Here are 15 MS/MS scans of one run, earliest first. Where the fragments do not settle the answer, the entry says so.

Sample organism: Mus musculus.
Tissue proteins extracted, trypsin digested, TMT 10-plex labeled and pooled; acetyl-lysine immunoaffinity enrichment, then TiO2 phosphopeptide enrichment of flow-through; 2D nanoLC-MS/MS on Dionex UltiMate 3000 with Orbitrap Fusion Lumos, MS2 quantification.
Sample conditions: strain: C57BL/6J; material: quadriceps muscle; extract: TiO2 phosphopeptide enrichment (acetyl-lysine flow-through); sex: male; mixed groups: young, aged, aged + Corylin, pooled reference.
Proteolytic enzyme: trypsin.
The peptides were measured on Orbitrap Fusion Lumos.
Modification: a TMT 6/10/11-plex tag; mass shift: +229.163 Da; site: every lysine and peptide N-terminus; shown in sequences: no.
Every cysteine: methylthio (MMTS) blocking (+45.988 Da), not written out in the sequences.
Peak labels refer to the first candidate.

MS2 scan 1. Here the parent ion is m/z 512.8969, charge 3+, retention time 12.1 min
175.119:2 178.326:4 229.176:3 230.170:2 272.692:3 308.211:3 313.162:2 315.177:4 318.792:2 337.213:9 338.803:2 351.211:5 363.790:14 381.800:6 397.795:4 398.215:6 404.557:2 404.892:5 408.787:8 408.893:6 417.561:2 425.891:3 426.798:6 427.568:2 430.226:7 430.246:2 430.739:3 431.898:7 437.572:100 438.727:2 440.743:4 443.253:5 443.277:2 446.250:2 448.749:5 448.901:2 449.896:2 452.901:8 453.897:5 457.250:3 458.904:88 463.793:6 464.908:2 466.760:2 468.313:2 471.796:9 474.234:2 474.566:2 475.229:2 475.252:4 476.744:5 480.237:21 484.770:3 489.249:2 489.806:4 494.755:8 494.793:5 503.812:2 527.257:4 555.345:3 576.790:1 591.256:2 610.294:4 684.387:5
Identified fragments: 175.12: y(1)+; 230.17: intact tag; 315.18: y(3)-H3PO4+; 351.21: b(4)++; 468.31: b(2)-NH3+; 480.24: precursor-H3PO4+++; 489.25: b(6)++; 555.35: b(3)-NH3+; 591.26: y(5)-H3PO4+; 684.39: b(4)-NH3+
Proposed sequence: RVSEM[+15.9949]EM[+15.9949]AS[+79.9663]R
Chance of being right: 90%
PTMs: oxidation on M5, oxidation on M7 and phosphorylation on S9
Monoisotopic mass: 1535.6676 Da
Matched intensity: 10%
From protein: Fibulin-2 (Fbln2, P37889)
Position in protein: 566-575
Observed mass: 1535.669 Da

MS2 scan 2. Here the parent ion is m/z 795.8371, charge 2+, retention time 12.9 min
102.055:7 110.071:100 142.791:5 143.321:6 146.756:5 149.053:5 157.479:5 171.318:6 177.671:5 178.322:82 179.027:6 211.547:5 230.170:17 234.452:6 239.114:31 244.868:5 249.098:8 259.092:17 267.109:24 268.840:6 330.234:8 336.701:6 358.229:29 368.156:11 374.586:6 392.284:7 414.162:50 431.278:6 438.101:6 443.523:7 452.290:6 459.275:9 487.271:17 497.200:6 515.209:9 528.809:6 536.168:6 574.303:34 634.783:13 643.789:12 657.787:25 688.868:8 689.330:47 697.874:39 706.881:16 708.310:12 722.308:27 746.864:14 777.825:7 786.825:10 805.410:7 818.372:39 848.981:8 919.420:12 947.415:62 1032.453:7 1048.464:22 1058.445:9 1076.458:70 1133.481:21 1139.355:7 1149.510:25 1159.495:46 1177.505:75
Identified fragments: 102.06: imm. E; 110.07: imm. H; 230.17: intact tag; 239.11: int TH; 249.10: int HE-H2O; 259.09: y(2)-H2O+; 267.11: int HE; 330.23: a(1)+; 358.23: b(1)+; 368.16: int ETH; 414.16: y(3)+; 431.28: a(2)+; 459.28: b(2)+; 497.20: y(4)-H2O+; 515.21: y(4)+; 574.30: b(3)+; 657.79: b(9)++; 689.33: b(4)+; 722.31: b(10)++; 786.83: precursor-H2O++; 818.37: b(5)+; 919.42: a(6)+; 947.42: b(6)+; 1048.46: a(7)+; 1058.45: b(7)-H2O+; 1076.46: b(7)+; 1149.51: a(8)+; 1159.50: b(8)-H2O+; 1177.51: b(8)+
Proposed sequence: QTDDEEETHEE
Chance of being right: 99%
PTMs: only the fixed ones
Monoisotopic mass: 1589.6532 Da
Matched intensity: 68%
From protein: KxDL motif-containing protein 1 (Kxd1, Q80XH1)
Position in protein: 167-177
Observed mass: 1589.660 Da

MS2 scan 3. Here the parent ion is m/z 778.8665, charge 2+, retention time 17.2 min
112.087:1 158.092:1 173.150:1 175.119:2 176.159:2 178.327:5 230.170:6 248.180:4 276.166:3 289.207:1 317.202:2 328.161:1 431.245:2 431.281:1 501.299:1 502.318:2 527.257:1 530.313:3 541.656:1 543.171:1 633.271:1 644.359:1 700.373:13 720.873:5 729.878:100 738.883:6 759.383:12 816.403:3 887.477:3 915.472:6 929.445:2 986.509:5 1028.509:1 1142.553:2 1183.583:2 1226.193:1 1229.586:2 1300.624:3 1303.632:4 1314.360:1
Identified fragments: 112.09: imm. R-NH3; 158.09: y(1)-NH3+; 175.12: y(1)+; 230.17: intact tag; 276.17: y(2)+; 289.21: a(1)+; 317.20: b(1)+; 328.16: int NVN; 431.25: b(2)+; 502.32: a(3)+; 530.31: b(3)+; 644.36: b(4)+; 700.37: y(7)-H3PO4+; 729.88: precursor-H3PO4++; 759.38: b(5)+; 816.40: b(6)+; 887.48: a(7)+; 915.47: b(7)+; 929.45: y(9)-H3PO4+; 986.51: b(8)+; 1028.51: y(10)-H3PO4+; 1142.55: y(11)-H3PO4+; 1183.58: b(10)-H3PO4+
Proposed sequence: SNVNDGVAQS[+79.9663]TR
Chance of being right: 98%
PTMs: phosphorylation on S10
Monoisotopic mass: 1555.7195 Da
Matched intensity: 81%
From protein: Triosephosphate isomerase (Tpi1, P17751)
Position in protein: 195-206
Observed mass: 1555.718 Da

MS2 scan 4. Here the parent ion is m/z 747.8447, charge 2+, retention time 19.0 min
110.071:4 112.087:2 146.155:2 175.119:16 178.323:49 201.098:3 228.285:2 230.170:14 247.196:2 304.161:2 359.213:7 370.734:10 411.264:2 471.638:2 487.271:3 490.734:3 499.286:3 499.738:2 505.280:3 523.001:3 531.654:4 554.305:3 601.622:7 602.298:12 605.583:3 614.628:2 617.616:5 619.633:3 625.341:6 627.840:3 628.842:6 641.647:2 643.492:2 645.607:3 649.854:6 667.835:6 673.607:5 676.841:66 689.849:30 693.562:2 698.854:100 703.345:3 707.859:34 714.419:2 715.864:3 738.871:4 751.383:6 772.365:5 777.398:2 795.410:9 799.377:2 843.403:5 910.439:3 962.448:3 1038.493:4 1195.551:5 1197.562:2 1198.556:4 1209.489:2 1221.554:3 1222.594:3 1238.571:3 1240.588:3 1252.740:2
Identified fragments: 110.07: imm. H; 112.09: imm. R-NH3; 175.12: y(1)+; 230.17: intact tag; 304.16: y(2)+; 359.21: b(1)+; 487.27: b(2)+; 490.73: b(7)-H3PO4++; 554.31: y(4)+; 602.30: b(3)+; 625.34: y(5)+; 698.85: precursor-H3PO4++; 703.35: b(4)+; 772.37: b(5)-H3PO4+; 795.41: y(7)-H3PO4+; 843.40: b(6)-H3PO4+; 910.44: y(8)-H3PO4+; 1038.49: y(9)-H3PO4+; 1222.59: b(9)-H3PO4+
Proposed sequence: EQDTS[+79.9663]AHLER
Chance of being right: 95%
PTMs: phosphorylation on S5
Monoisotopic mass: 1493.6714 Da
Matched intensity: 39%
Observed mass: 1493.675 Da

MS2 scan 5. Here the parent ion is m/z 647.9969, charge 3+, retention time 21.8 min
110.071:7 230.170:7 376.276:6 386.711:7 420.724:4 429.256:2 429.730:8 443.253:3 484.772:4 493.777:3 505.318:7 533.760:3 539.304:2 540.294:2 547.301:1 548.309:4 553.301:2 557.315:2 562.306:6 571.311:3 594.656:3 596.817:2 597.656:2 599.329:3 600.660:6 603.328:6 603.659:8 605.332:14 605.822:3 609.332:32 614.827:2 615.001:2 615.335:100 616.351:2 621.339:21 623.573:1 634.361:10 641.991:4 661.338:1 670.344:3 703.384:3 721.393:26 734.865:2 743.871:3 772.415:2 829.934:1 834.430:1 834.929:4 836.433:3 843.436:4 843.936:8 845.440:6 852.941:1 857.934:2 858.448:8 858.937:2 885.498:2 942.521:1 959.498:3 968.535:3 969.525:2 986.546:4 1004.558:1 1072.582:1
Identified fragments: 110.07: imm. H; 230.17: intact tag; 376.28: y(1)+; 386.71: b(5)-H3PO4++; 420.72: y(5)-H2O++; 429.73: y(5)++; 443.25: b(6)-H3PO4++; 493.78: b(7)-H3PO4++; 505.32: y(2)+; 533.76: b(7)-H2O++; 562.31: b(8)-H3PO4++; 571.31: y(8)-H3PO4++; 599.33: b(3)-NH3+; 605.82: b(9)-H3PO4++; 614.83: y(9)-H3PO4++; 615.34: precursor-H3PO4+++; 616.35: y(3)-H2O+; 634.36: y(3)+; 641.99: precursor-H2O+++; 670.34: b(10)-H3PO4++; 703.38: y(4)-H2O+; 721.39: y(4)+; 734.87: b(11)-H3PO4++; 772.42: b(5)-H3PO4+; 858.45: y(5)+; 885.50: b(6)-H3PO4+; 959.50: y(6)+; 986.55: b(7)-H3PO4+; 1072.58: y(7)+
Proposed sequence: ERTSS[+79.9663]LTHSEEK
Chance of being right: 70%
Alternative assignments: ERTS[+79.9663]SLTHSEEK - 20%; ERT[+79.9663]SSLTHSEEK - 10%
From protein: Ran-binding protein 3 (Ranbp3, Q9CT10)
Position in protein: 54-65
Observed mass: 1940.969 Da

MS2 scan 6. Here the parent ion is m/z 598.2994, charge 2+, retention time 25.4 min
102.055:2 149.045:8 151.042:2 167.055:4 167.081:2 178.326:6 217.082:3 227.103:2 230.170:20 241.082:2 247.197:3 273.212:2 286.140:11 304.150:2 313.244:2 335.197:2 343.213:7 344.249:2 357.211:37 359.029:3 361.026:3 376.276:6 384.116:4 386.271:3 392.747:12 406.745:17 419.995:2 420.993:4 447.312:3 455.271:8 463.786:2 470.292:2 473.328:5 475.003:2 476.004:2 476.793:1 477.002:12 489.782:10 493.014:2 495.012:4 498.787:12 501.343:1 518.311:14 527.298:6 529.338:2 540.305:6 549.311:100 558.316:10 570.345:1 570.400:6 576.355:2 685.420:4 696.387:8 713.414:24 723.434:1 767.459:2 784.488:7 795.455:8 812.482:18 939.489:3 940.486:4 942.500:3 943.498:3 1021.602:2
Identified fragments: 102.06: y(1)-H2O+; 227.10: int PE; 230.17: intact tag; 286.14: y(3)-H3PO4+; 357.21: b(4)++; 384.12: y(3)+; 386.27: b(1)+; 406.75: b(5)++; 455.27: b(6)++; 470.29: b(2)-NH3+; 489.78: b(7)-H3PO4++; 549.31: precursor-H3PO4++; 685.42: a(4)+; 696.39: b(4)-NH3+; 713.41: b(4)+; 784.49: a(5)+; 795.46: b(5)-NH3+; 812.48: b(5)+
Proposed sequence: RTPEVPS[+79.9663]T
Chance of being right: 90%
Alternative assignments: RTPEVPST[+79.9663] - 5%
PTMs: phosphorylation on S7
Monoisotopic mass: 1194.5849 Da
Matched intensity: 61%
From protein: G-protein coupled receptor 157 (Gpr157, Q8C206)
Position in protein: 323-330
Observed mass: 1194.584 Da

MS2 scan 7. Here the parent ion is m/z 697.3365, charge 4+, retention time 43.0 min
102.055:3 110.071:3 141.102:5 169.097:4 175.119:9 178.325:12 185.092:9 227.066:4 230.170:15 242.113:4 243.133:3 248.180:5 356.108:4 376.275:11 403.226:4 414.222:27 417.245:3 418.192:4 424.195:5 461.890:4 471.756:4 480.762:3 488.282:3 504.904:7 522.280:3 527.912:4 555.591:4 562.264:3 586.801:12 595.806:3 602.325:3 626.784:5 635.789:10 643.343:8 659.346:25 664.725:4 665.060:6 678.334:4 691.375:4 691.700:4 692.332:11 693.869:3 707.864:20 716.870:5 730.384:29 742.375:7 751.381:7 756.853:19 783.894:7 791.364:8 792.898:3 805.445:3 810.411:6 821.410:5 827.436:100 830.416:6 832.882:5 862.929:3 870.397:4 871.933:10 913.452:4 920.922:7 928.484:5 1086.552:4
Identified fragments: 102.06: imm. E; 110.07: imm. H; 141.10: int PA-CO; 169.10: int PA; 175.12: y(1)+; 230.17: intact tag; 243.13: int EL; 403.23: b(3)-H3PO4++; 414.22: y(8)++; 417.25: y(3)+; 424.20: b(6)+++; 461.89: b(7)+++; 471.76: b(4)-H3PO4++; 488.28: y(4)+; 504.90: b(8)+++; 522.28: b(5)-H3PO4++; 562.26: b(5)-H2O++; 586.80: b(6)-H3PO4++; 602.33: y(5)+; 626.78: b(6)-H2O++; 635.79: b(6)++; 643.34: b(7)-H3PO4++; 659.35: y(6)+; 692.33: b(7)++; 707.86: b(8)-H3PO4++; 730.38: y(7)+; 751.38: b(9)-H3PO4++; 756.85: b(8)++; 791.36: b(9)-H2O++; 805.45: b(3)-H3PO4+; 810.41: y(8)-NH3+; 827.44: y(8)+; 830.42: b(11)-H3PO4++; 870.40: b(11)-H2O++; 920.92: b(12)-H2O++; 928.48: y(9)+; 1086.55: y(11)+
Proposed sequence: KCS[+79.9663]HTELESTGTTPAGNALER
Chance of being right: 95%
PTMs: phosphorylation on S3
Monoisotopic mass: 2785.3182 Da
Matched intensity: 74%
From protein: Serine/threonine-protein kinase Nek3 (Nek3, Q9R0A5)
Position in protein: 315-335
Observed mass: 2785.317 Da

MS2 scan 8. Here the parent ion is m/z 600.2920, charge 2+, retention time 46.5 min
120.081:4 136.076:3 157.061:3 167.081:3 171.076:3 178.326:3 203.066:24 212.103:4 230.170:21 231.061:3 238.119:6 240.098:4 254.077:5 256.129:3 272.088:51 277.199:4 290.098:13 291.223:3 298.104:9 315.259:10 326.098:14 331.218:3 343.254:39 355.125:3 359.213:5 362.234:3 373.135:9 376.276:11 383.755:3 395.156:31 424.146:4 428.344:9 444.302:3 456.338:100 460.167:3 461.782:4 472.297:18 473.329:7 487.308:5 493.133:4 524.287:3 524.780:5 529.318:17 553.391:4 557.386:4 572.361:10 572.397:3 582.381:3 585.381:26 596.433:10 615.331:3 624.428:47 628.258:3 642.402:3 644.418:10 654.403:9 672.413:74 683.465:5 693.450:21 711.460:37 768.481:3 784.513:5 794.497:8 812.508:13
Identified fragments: 203.07: y(2)-H3PO4+; 230.17: intact tag; 238.12: int PAS-H2O; 256.13: int PAS; 290.10: y(3)-H3PO4+; 315.26: a(1)+; 343.25: b(1)+; 428.34: a(2)+; 456.34: b(2)+; 553.39: b(3)+; 596.43: a(4)+; 624.43: b(4)+; 683.47: a(5)+; 693.45: b(5)-H2O+; 711.46: b(5)+; 784.51: a(6)+; 794.50: b(6)-H2O+; 812.51: b(6)+
Proposed sequence: LIPASTSS[+79.9663]D
Chance of being right: 85%
Alternative assignments: LIPASTS[+79.9663]SD - 10%
PTMs: phosphorylation on S8
Monoisotopic mass: 1198.5685 Da
Matched intensity: 48%
From protein: Myomesin 2 (Myom2, Q14BI5)
Position in protein: 1455-1463
Observed mass: 1198.569 Da

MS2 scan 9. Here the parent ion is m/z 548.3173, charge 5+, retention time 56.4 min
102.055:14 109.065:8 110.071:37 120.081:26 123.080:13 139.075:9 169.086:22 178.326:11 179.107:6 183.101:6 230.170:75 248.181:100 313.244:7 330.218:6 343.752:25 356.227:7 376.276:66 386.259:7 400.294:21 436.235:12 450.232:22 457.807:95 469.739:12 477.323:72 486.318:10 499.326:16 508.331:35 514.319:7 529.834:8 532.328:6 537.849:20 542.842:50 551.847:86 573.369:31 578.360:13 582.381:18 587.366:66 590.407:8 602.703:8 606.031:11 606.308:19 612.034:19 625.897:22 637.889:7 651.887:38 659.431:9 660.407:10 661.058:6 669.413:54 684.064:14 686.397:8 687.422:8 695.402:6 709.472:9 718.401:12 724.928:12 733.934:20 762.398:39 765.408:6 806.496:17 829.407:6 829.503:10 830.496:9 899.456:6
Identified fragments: 102.06: imm. E; 120.08: imm. F; 230.17: intact tag; 330.22: y(4)-H3PO4++; 343.75: b(2)++; 376.28: y(1)+; 400.29: b(3)++; 457.81: b(4)++; 477.32: y(2)+; 499.33: b(5)-H2O++; 508.33: b(5)++; 514.32: int SSK-H2O; 532.33: int SSK; 542.84: b(6)-H2O++; 551.85: b(6)++; 578.36: b(7)-H2O++; 582.38: y(6)-H3PO4++; 587.37: b(7)++; 590.41: y(3)+; 612.03: b(11)+++; 625.90: y(7)-H3PO4++; 651.89: b(8)++; 659.43: y(4)-H3PO4+; 661.06: b(12)+++; 669.41: y(8)-H3PO4++; 686.40: b(9)-H2O++; 687.42: int KIDT; 695.40: b(9)++; 718.40: y(8)++; 733.93: y(9)-H3PO4++; 806.50: y(5)-H3PO4+
Proposed sequence: VKIDTSAESSKFS[+79.9663]LTK
Chance of being right: 99%
PTMs: phosphorylation on S13
Monoisotopic mass: 2736.5486 Da
Matched intensity: 64%
From protein: Titin (Ttn, A2ASS6)
Position in protein: 20039-20054
Observed mass: 2736.550 Da

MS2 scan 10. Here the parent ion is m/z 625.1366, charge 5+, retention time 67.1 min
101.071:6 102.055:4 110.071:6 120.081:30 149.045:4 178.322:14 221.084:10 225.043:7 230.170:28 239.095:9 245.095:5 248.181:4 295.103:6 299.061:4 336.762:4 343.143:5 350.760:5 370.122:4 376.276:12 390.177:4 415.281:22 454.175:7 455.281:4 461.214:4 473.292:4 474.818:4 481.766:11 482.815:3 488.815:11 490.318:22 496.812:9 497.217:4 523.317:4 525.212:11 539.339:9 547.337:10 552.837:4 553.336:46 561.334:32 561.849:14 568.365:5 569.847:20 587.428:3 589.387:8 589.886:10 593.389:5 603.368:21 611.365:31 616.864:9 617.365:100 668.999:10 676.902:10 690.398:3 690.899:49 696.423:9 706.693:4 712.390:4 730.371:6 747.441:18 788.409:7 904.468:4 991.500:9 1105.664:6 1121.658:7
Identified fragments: 102.06: imm. E; 120.08: imm. F; 230.17: intact tag; 350.76: b(2)++; 376.28: y(1)+; 415.28: b(3)++; 488.82: b(4)++; 552.84: y(8)-H2O++; 553.34: b(5)++; 561.85: y(8)++; 587.43: b(1)+; 730.37: b(7)-H2O++; 991.50: b(11)-H2O++; 1105.66: b(5)+
Proposed sequence: KIEFEEY[+79.9663]DFFIIVSSGRFK
Chance of being right: 65%
Alternative assignments: KIEFEEYDFFIIVSS[+79.9663]GRFK - 10%; KIEFEEYDFFIIVS[+79.9663]SGRFK - 10%
Observed mass: 3120.647 Da

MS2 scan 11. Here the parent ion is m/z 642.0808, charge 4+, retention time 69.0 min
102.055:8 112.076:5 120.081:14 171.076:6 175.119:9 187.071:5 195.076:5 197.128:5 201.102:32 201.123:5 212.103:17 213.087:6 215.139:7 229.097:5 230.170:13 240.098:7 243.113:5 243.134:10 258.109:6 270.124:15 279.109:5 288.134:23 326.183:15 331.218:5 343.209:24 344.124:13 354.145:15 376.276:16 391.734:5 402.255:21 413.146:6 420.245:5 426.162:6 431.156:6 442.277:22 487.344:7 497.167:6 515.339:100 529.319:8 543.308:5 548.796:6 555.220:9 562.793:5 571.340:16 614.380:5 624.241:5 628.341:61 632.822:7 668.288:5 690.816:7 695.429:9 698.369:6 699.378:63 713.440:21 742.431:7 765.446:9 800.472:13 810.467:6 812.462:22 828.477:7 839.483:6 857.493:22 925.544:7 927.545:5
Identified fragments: 102.06: imm. E; 175.12: y(1)+; 187.07: int GE; 197.13: int VP; 215.14: int EL-CO; 230.17: intact tag; 240.10: int AGE-H2O; 243.13: int EL; 258.11: int AGE; 326.18: y(3)-NH3+; 331.22: b(1)+; 343.21: y(3)+; 402.26: b(2)+; 442.28: y(4)+; 487.34: a(3)+; 515.34: b(3)+; 628.34: y(6)+; 695.43: b(5)-H2O+; 699.38: y(7)+; 713.44: b(5)+; 800.47: b(6)+; 812.46: y(8)+; 839.48: b(7)-H2O+; 857.49: b(7)+; 925.54: y(9)+
Proposed sequence: TALPTSGSS[+79.9663]TGELELLAGEVPAR
Chance of being right: 45%
Alternative assignments: TALPTSGS[+79.9663]STGELELLAGEVPAR - 25%; TALPTSGSST[+79.9663]GELELLAGEVPAR - 20%; TALPTS[+79.9663]GSSTGELELLAGEVPAR - 5%
From protein: Epsin-1 (Epn1, Q80VP1)
Position in protein: 411-433
Observed mass: 2564.294 Da

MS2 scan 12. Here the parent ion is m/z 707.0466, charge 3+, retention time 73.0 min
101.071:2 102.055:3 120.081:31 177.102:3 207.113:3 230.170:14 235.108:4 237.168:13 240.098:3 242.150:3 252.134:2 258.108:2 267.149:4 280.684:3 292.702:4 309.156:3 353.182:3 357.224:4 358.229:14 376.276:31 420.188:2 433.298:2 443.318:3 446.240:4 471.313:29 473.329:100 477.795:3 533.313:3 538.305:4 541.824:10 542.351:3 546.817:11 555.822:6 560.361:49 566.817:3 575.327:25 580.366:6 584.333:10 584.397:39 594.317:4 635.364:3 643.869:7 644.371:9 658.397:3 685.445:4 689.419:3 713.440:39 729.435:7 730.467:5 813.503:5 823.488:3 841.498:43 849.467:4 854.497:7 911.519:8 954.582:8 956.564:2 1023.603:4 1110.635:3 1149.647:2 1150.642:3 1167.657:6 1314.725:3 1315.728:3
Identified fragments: 101.07: imm. Q; 102.06: imm. E; 120.08: imm. F; 207.11: int FS-CO; 230.17: intact tag; 235.11: int FS; 237.17: y(2)++; 240.10: int EQ-H2O; 242.15: int QL; 258.11: int EQ; 280.68: y(3)++; 358.23: b(1)+; 376.28: y(1)+; 443.32: a(2)+; 471.31: b(2)+; 473.33: y(2)+; 542.35: y(3)-H2O+; 560.36: y(3)+; 584.40: b(3)+; 685.45: a(4)+; 689.42: y(4)-H2O+; 713.44: b(4)+; 813.50: a(5)+; 823.49: b(5)-H2O+; 841.50: b(5)+; 854.50: y(5)+; 911.52: y(6)+; 954.58: b(6)+; 1023.60: b(7)-H3PO4+; 1110.64: b(8)-H3PO4+; 1167.66: b(9)-H3PO4+; 1314.73: b(10)-H3PO4+; 1315.73: b(10)-H3PO4+ 13C
Proposed sequence: QIIEQLS[+79.9663]SGFFSPK
Chance of being right: 75%
Alternative assignments: QIIEQLSS[+79.9663]GFFSPK - 25%
Observed mass: 2118.118 Da

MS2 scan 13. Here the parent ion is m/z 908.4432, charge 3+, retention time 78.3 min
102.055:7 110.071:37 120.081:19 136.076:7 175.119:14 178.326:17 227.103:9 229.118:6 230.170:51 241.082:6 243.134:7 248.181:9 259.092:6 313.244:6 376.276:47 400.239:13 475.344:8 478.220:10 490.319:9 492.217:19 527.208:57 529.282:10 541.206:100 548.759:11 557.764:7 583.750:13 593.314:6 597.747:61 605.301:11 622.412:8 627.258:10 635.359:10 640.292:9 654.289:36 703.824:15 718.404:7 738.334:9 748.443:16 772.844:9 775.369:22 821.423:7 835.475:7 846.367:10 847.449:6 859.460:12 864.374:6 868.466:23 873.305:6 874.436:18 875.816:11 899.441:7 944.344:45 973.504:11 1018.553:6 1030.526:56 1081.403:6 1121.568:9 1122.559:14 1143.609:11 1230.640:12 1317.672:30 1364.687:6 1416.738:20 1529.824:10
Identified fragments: 102.06: imm. E; 110.07: imm. H; 175.12: y(1)+; 227.10: int EP; 230.17: intact tag; 400.24: b(2)-H3PO4+; 492.22: b(7)-H3PO4++; 529.28: b(3)-H3PO4+; 541.21: b(7)++; 548.76: b(8)-H3PO4++; 597.75: b(8)++; 605.30: b(9)-H3PO4++; 627.26: b(3)+; 654.29: b(9)++; 703.82: b(10)++; 738.33: b(11)-H2O++; 775.37: y(7)+; 846.37: b(6)-H3PO4+; 873.31: b(5)+; 874.44: y(8)+; 944.34: b(6)+; 973.50: y(9)+; 1030.53: y(10)+; 1081.40: b(7)+; 1143.61: y(11)+; 1230.64: y(12)+; 1317.67: y(13)+; 1416.74: y(14)+; 1529.82: y(15)+
Proposed sequence: S[+79.9663]TEPCAHLLVSSIGVVGTAEQNR
Chance of being right: 75%
Alternative assignments: ST[+79.9663]EPCAHLLVSSIGVVGTAEQNR - 25%
Observed mass: 2722.308 Da

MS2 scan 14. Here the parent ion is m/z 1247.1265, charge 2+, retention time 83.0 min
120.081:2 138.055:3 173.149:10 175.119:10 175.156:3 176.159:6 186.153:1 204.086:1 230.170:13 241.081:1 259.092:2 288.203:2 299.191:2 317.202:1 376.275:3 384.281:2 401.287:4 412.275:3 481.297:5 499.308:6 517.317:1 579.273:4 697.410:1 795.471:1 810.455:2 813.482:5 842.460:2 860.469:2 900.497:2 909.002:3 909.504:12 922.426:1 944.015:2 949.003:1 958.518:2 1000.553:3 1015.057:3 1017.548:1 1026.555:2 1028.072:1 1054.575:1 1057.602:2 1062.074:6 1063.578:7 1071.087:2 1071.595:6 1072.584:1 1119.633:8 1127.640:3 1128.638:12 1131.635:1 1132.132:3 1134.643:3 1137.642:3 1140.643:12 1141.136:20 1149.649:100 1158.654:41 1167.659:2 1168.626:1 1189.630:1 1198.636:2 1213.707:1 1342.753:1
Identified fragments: 175.12: y(1)+; 230.17: intact tag; 288.20: y(2)+; 317.20: b(1)+; 401.29: y(3)+; 412.28: b(2)-H2O+; 499.31: b(3)-H3PO4+; 579.27: b(3)-H2O+; 697.41: b(5)-H3PO4+; 795.47: y(7)-H2O+; 813.48: y(7)+; 1213.71: y(10)+; 1342.75: y(11)+
Proposed sequence: SLS[+79.9663]PTY[+79.9663]IELMRPVSELIR
Chance of being right: 30%
Alternative assignments: S[+79.9663]LSPTY[+79.9663]IELMRPVSELIR - 25%; SLSPT[+79.9663]Y[+79.9663]IELMRPVSELIR - 15%; S[+79.9663]LS[+79.9663]PTYIELMRPVSELIR - 10%
Observed mass: 2492.238 Da

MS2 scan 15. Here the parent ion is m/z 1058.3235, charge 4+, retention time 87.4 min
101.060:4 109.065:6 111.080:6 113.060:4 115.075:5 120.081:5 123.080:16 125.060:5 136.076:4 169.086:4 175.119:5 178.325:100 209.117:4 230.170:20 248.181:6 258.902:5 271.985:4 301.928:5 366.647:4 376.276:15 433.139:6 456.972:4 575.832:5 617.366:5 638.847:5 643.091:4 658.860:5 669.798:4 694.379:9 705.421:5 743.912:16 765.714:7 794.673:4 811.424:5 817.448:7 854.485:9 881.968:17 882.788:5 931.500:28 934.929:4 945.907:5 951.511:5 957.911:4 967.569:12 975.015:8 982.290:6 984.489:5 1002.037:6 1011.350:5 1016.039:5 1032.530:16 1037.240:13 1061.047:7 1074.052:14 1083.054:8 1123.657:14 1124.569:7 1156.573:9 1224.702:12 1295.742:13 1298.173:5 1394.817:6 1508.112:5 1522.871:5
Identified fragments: 120.08: imm. F; 175.12: y(1)+; 230.17: intact tag; 658.86: b(7)++; 694.38: b(8)++; 743.91: b(9)++; 817.45: b(10)++; 854.49: y(7)+; 881.97: b(11)++; 931.50: b(12)++; 967.57: y(8)+; 975.02: b(13)++; 1032.53: b(14)++; 1074.05: b(15)-H2O++; 1083.05: b(15)++; 1123.66: y(10)+; 1156.57: b(16)++; 1224.70: y(11)+; 1295.74: y(12)+; 1298.17: b(19)++; 1394.82: y(13)+; 1522.87: y(14)+
Proposed sequence: DLQEDKEAVFEVSDTM[+15.9949]IAVLQVATGVISTLQIHR
Chance of being right: 99%
PTMs: oxidation on M16
Monoisotopic mass: 4229.2659 Da
Matched intensity: 42%
From protein: Argininosuccinate lyase (Asl, Q91YI0)
Position in protein: 324-357
Observed mass: 4229.265 Da